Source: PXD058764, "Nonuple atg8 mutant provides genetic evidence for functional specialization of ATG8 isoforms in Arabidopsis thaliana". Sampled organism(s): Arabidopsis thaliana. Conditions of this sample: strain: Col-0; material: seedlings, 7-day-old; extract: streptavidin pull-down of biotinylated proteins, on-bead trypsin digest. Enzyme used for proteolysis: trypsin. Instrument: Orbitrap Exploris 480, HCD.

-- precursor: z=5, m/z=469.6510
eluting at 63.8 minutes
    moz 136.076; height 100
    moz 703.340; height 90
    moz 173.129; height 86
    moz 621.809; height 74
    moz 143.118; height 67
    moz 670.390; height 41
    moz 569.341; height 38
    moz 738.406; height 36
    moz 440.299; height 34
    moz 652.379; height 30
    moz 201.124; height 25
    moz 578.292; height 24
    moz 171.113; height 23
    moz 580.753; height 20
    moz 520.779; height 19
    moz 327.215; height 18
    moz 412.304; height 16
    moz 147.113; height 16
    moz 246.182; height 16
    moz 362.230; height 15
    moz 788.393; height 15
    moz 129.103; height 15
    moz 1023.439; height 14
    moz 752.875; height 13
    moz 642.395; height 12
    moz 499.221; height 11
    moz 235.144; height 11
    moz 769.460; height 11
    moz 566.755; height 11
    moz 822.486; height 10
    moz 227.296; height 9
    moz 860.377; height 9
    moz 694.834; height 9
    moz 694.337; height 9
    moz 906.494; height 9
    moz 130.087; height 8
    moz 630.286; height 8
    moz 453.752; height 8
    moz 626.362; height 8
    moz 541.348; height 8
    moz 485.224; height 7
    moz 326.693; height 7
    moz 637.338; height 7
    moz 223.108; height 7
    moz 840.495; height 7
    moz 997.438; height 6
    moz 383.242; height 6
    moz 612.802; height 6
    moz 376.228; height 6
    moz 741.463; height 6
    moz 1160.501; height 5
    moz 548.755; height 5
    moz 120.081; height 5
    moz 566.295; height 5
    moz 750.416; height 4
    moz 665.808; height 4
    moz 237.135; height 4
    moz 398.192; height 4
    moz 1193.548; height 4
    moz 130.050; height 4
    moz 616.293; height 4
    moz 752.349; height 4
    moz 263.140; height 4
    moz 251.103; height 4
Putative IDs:
- RLGIQ[Deamidated]TVAVYSDADRDSLHVK 99%
Formula: C101H166N30O34 | Mass error: +0.1 ppm | Explained intensity: 80% | Bonds covered: 13 of 20 | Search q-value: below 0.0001 | Observed mass: 2343.219 Da | Residues whose order the peaks leave open: R1-G3, A13-L18
Peak annotations: 147.113 y1 | 246.182 y2 | 383.242 y3 | 520.779 y9++ | 578.292 y10++ | 621.809 y11++ | 703.340 y12++ | 752.875 y13++ | 788.393 y14++ | 327.215 b3 | 440.299 b4 | 569.341 b5 | 670.390 b6 | 769.460 b7 | 840.495 b8 | 129.103 y1-H2O | 130.087 y1-NH3 | 612.802 y11-H2O++ | 694.337 y12-H2O++ | 694.834 y12-NH3++ | 652.379 b6-H2O | 326.693 b6-H2O++ | 376.228 b7-H2O++ | 822.486 b8-H2O | 412.304 a4 | 541.348 a5 | 642.395 a6 | 741.463 a7 | 143.118 internal LG-CO | 171.113 internal LG | 173.129 internal TV-CO | 201.124 internal TV | 223.108 internal YS-CO | 235.144 internal VY-CO | 237.135 internal HV | 251.103 internal YS | 263.140 internal VY | 136.076 imm(Y)